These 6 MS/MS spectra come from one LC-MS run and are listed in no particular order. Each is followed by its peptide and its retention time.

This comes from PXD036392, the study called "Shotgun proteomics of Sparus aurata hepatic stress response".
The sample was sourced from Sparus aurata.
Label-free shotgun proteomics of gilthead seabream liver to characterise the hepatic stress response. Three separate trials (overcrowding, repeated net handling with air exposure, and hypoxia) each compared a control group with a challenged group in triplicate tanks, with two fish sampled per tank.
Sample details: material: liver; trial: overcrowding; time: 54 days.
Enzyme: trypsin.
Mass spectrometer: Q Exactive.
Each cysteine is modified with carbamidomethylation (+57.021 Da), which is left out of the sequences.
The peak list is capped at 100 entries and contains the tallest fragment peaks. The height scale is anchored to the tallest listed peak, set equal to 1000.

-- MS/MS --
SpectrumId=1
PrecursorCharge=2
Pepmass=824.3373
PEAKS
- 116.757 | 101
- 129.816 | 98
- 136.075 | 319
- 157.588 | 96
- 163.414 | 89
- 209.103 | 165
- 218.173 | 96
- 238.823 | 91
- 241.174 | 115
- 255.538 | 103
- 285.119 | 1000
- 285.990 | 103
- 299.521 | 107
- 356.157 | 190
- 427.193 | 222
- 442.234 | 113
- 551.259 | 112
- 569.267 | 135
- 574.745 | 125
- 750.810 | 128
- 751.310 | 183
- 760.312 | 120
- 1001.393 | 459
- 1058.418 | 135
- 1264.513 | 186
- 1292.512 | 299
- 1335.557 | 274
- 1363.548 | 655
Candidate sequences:
1) SGSYRDGYDGYAAHE 0.99
Ion assignments: 136.075 (Y immonium); 209.103 (int AH); 285.119 (y2); 356.157 (y3); 427.193 (y4); 551.259 (b5); 750.810 (b14^2); 751.310 (b14^2 iso1); 1001.393 (b9); 1058.418 (b10); 1264.513 (a12); 1292.512 (b12); 1335.557 (a13); 1363.548 (b13)
RT (min): 31.5

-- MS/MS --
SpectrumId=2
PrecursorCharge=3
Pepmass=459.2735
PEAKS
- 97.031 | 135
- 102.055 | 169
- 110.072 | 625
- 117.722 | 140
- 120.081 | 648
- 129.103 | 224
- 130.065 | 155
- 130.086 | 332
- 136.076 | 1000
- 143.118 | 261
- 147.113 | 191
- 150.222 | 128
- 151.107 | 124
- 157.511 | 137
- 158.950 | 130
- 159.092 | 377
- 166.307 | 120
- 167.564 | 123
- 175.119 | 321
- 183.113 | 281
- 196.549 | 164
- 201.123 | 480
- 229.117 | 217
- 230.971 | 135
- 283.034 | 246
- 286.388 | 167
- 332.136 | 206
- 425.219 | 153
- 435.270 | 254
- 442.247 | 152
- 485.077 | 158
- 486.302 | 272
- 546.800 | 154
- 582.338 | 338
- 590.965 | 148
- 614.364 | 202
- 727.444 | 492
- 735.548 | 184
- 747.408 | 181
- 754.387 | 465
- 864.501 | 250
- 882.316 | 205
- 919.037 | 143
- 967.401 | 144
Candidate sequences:
1) LDLAVHLQPITR 0.99
Ion assignments: 110.072 (H immonium); 175.119 (y1); 201.123 (a2); 229.117 (b2); 486.302 (y4); 614.364 (y5); 727.444 (y6); 864.501 (y7)
RT (min): 86.3

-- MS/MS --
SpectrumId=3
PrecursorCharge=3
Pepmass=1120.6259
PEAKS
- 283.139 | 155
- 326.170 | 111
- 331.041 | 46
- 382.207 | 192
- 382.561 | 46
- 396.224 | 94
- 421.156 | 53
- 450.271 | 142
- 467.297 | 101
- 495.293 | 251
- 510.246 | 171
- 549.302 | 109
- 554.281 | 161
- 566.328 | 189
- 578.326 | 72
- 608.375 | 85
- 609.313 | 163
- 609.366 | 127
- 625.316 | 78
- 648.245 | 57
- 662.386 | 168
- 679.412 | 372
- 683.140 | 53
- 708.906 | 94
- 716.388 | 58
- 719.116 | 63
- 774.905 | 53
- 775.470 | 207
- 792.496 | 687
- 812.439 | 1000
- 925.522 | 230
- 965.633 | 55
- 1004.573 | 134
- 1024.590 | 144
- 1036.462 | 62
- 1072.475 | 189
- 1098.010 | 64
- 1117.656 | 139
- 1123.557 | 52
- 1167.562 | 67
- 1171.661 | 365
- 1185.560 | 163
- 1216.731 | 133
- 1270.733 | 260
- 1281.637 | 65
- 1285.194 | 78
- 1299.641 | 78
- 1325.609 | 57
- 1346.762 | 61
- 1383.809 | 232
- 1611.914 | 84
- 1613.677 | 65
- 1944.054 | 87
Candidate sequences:
1) LPANVLAIPDLVEASSSADILVFVIPHQFVGK 0.98
Ion assignments: 283.139 (int PAN); 326.170 (int IPD); 382.207 (int PANV); 396.224 (b4); 450.271 (y4); 467.297 (a5); 495.293 (b5); 510.246 (int PHQF); 554.281 (int PDLVE); 566.328 (int PANVLA); 578.326 (y5); 608.375 (b6); 609.313 (int PHQFV); 625.316 (int PDLVEA); 662.386 (b7-17); 679.412 (b7); 775.470 (b8-17); 792.496 (b8); 812.439 (y7); 925.522 (y8); 1004.573 (b10); 1024.590 (y9); 1117.656 (b11); 1171.661 (y10); 1216.731 (b12); 1270.733 (y11); 1383.809 (y12); 1611.914 (y14); 1944.054 (y18)
RT (min): 150.9

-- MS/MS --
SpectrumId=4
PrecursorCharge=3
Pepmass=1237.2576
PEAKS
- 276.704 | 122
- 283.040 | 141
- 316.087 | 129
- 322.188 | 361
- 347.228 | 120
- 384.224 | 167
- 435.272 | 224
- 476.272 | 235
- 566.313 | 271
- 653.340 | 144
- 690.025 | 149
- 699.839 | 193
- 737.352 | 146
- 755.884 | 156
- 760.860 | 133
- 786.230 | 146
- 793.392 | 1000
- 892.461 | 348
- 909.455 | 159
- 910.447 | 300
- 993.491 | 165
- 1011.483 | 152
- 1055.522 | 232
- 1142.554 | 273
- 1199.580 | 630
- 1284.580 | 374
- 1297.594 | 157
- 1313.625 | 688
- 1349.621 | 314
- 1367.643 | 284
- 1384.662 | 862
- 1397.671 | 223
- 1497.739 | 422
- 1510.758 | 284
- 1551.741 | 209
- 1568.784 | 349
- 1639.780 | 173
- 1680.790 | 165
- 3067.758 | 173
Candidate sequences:
1) AHILMSQETSEGLLEDMGAQALANGSYVSTEEISK 0.99
Ion assignments: 322.188 (b3); 347.228 (y3); 384.224 (int AQAL); 435.272 (b4); 476.272 (y4); 566.313 (b5); 653.340 (b6); 755.884 (b14^2); 793.392 (y7); 892.461 (y8); 910.447 (b8); 993.491 (b9-18); 1011.483 (b9); 1055.522 (y9); 1142.554 (y10); 1199.580 (y11); 1284.580 (b12); 1313.625 (y12); 1367.643 (y13-17); 1384.662 (y13); 1397.671 (b13); 1497.739 (y14); 1510.758 (b14); 1551.741 (y15-17); 1568.784 (y15); 1639.780 (b15)
RT (min): 141.1

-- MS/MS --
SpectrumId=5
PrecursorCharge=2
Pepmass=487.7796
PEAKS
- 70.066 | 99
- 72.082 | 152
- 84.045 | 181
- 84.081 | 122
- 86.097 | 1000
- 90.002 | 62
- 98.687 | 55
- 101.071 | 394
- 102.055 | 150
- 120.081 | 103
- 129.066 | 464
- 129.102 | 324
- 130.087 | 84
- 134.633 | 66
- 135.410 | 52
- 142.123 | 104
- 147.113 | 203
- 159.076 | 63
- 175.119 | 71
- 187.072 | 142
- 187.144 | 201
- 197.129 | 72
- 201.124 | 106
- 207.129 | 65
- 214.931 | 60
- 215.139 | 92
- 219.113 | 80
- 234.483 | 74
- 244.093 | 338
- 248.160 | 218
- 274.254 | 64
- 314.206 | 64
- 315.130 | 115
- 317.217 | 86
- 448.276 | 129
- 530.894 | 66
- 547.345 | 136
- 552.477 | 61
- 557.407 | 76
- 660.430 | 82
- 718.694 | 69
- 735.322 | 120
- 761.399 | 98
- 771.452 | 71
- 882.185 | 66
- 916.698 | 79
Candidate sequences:
1) GADAIVTVTK 0.99
Ion assignments: 72.082 (V immonium); 84.081 (K-17 immonium); 86.097 (L/I immonium); 101.071 (a2); 129.066 (b2); 129.102 (y1-18); 130.087 (y1-17); 147.113 (y1); 159.076 (int AD-28); 187.072 (int AD); 201.124 (int VT); 244.093 (b3); 248.160 (y2); 314.206 (int IVT); 315.130 (b4); 448.276 (y4); 547.345 (y5); 660.430 (y6)
RT (min): 37.5

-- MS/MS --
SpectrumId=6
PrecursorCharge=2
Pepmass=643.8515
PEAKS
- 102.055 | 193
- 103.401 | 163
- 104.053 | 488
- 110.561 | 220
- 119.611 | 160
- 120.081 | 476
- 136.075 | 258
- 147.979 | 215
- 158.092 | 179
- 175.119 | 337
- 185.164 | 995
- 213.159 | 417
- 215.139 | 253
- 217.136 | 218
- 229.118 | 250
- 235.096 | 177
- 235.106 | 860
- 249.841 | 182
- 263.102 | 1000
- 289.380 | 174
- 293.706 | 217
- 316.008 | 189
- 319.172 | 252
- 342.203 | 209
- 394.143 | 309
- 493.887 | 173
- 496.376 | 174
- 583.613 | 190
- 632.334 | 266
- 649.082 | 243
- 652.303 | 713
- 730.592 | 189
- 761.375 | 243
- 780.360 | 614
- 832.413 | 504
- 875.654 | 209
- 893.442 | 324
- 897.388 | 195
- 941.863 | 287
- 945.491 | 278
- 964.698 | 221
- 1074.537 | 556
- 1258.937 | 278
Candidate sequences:
1) LVELAEALESGR 0.99
Ion assignments: 102.055 (E immonium); 158.092 (y1-17); 175.119 (y1); 185.164 (a2); 213.159 (b2); 319.172 (y3); 342.203 (b3); 632.334 (y6); 761.375 (y7); 832.413 (y8); 945.491 (y9); 1074.537 (y10)
RT (min): 96.1